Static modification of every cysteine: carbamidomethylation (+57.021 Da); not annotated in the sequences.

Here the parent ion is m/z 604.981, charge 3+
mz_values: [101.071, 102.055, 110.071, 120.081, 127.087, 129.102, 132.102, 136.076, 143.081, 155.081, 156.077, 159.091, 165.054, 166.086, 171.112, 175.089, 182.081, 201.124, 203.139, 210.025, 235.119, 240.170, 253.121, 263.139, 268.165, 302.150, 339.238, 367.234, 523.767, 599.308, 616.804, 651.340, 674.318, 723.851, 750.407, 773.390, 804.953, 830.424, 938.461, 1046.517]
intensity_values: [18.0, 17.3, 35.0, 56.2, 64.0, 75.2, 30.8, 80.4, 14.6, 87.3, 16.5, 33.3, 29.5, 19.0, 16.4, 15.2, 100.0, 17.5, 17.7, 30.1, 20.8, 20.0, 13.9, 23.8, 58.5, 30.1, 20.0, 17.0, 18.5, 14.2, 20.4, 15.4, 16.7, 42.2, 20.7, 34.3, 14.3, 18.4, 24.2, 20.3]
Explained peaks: 182.08 (y1 +Y) | 1046.52 (y9) | 523.77 (y9²⁺) | 616.80 (y10²⁺ +W) | 674.32 (y11²⁺ +D) | 723.85 (y12²⁺ +V) | 773.39 (y13²⁺ +V) | 155.08 (b2 +GP) | 268.17 (b3 +L) | 367.23 (b4 +V) | 127.09 (a2) | 240.17 (a3) | 339.24 (a4) | 599.31 (precursor-NH3³⁺) | 235.12 (internal PH) | 102.06 (E immonium) | 110.07 (H immonium) | 136.08 (Y immonium) | 159.09 (W immonium)
Peptide: GPLVVDWPHKAESKSY (fairly high)
Theoretical neutral mass: 1811.9206 Da | Bonds covered: 7 of 15 | Precursor neutral mass: 1811.921 Da | Order not shown by the fragments: G1-P2, P8-S15

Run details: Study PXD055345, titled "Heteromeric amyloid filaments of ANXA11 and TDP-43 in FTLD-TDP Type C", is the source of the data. Sampled organism(s): Homo sapiens. Experimental condition: material: prefrontal cortex, sarkosyl-insoluble filament extract; clinical group: FTLD-TDP type C; extract: sarkosyl-insoluble, chymotrypsin digest; fraction: 1. Peptides were generated by digestion with chymotrypsin. Instrument used: Q Exactive Plus. Fragmentation used: HCD.